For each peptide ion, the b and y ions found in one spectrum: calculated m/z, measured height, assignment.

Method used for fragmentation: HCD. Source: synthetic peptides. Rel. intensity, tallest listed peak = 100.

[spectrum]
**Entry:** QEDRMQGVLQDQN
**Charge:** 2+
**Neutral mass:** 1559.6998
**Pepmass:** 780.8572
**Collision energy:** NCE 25
mz  relative abundance  annotation
133.061  5  y1
258.108  5  b2
261.119  29  y2
376.146  41  y3
504.205  39  y4
529.237  7  b4
593.288  5  b10++
617.289  64  y5
650.801  23  b11++
660.277  6  b5
714.830  24  b12++
773.379  20  y7
788.336  37  b6
845.357  6  b7
944.425  100  b8
1057.510  62  b9
1185.568  47  b10
1300.595  25  b11

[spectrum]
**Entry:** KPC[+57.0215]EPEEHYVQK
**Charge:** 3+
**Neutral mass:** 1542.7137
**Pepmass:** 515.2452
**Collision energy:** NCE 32
mz  relative abundance  annotation
147.113  66  y1
226.155  11  b2
275.171  16  y2
337.685  24  y5++
374.240  19  y3
402.206  19  y6++
504.216  77  b8++
537.303  34  y4
585.748  65  b9++
635.282  49  b10++
659.790  23  y10++
674.362  22  y5
699.311  25  b11++
708.317  100  y11++
741.324  23  b6
870.366  30  b7
1029.500  47  y8

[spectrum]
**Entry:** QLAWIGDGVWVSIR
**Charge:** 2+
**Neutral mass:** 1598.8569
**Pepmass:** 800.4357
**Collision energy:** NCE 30
mz  relative abundance  annotation
175.119  10  y1
242.150  27  b2
288.203  2  y2
313.187  35  b3
375.235  10  y3
474.303  7  y4
499.266  12  b4
612.350  4  b5
660.383  10  y5
816.473  27  y7
931.500  11  y8
988.521  100  y9
1101.605  53  y10
1287.684  29  y11
1358.722  32  y12

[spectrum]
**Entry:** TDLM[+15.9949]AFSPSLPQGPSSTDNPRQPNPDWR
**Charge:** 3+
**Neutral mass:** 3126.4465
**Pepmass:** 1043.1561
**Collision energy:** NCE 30
mz  relative abundance  annotation
175.119  10  y1
181.103  1  y2++
217.082  8  b2
330.166  16  b3
344.164  3  y5++
361.198  100  y2
477.201  12  b4
548.238  10  b5
573.278  5  y4
640.318  7  y10++
695.307  3  b6
784.374  7  y6
883.914  2  y15++
912.425  5  y16++
912.432  5  y7
1024.980  14  y18++
1068.533  4  y8
1081.522  3  y19++
1217.081  8  y22++
1279.629  9  y10
1290.615  4  y23++
1326.134  3  y24++
1326.622  10  b25++

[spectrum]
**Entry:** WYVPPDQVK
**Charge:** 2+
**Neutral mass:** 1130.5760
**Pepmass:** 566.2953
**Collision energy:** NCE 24
mz  relative abundance  annotation
147.113  1  y1
342.190  7  y6++
350.150  56  b2
374.240  1  y3
391.724  3  y7++
449.218  17  b3
489.267  1  y4
586.320  5  y5
683.372  100  y6
782.441  38  y7
945.504  7  y8

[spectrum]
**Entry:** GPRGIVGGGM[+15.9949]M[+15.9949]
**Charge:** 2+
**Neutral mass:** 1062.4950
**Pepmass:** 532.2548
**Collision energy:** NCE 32
mz  relative abundance  annotation
155.081  1  b2
166.053  100  y1
311.183  8  b3
313.089  23  y2
347.703  1  b8++
368.204  5  b4
370.110  13  y3
376.214  5  b9++
427.132  7  y4
449.732  3  b10++
481.288  24  b5
484.153  18  y5
580.357  57  b6
583.221  8  y6
637.378  21  b7
694.399  28  b8
751.421  59  b9
898.456  27  b10

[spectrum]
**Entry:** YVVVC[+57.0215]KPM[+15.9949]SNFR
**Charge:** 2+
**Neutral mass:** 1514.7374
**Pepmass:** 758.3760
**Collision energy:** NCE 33
mz  relative abundance  annotation
175.119  15  y1
263.139  100  b2
322.187  2  y2
362.207  59  b3
436.230  2  y3
448.226  8  y7++
461.276  8  b4
523.262  19  y4
528.242  15  y8++
577.776  19  y9++
621.307  3  b5
627.310  26  y10++
671.320  2  b11++
676.844  7  y11++
767.350  69  y6
895.445  19  y7
993.490  2  b8
1055.476  39  y8
1154.545  22  y9
1253.613  14  y10